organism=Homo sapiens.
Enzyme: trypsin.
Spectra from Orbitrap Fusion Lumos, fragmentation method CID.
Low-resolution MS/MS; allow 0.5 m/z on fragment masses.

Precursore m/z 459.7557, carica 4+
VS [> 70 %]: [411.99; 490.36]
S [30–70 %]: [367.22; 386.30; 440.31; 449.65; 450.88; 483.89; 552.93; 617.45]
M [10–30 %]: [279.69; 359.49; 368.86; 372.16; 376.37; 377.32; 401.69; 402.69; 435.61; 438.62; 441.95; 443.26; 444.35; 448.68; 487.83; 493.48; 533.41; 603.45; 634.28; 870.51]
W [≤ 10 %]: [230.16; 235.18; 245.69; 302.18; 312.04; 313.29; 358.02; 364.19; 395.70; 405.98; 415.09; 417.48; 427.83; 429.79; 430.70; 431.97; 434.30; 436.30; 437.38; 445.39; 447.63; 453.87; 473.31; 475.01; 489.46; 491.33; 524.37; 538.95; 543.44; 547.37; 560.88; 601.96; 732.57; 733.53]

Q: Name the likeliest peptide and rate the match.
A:
1. [+229.1629]-ETSSHVPHEINK[+229.1629]: almost certain

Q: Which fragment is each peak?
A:
ion	m/z
y2++	245.69
y4++	367.22
y1	376.37
b5++	386.30
y8+++	401.69
b9+++	411.99
b6++ or y5++	435.61
b10+++	449.65
y2-NH3	473.31
y6++	483.89
y2	490.36
y2 iso1	491.33
y11+++	493.48
y7++	533.41
b3	547.37
b8++	552.93
y8++	601.96
y3	603.45
b9++	617.45
b4	634.28
y4	732.57
b6	870.51

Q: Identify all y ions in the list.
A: y1, y2, y3, y4, y6, y7, y8 and y11.

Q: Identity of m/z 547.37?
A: Ion: b3. m/z: 547.37. Corresponds to the first 3 residues (ETS), charge 1+.

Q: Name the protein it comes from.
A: RAS guanyl-releasing protein 1 (RASGRP1, O95267), residues 311 to 322.

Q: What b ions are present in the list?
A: b3, b4, b5, b6, b8, b9 and b10.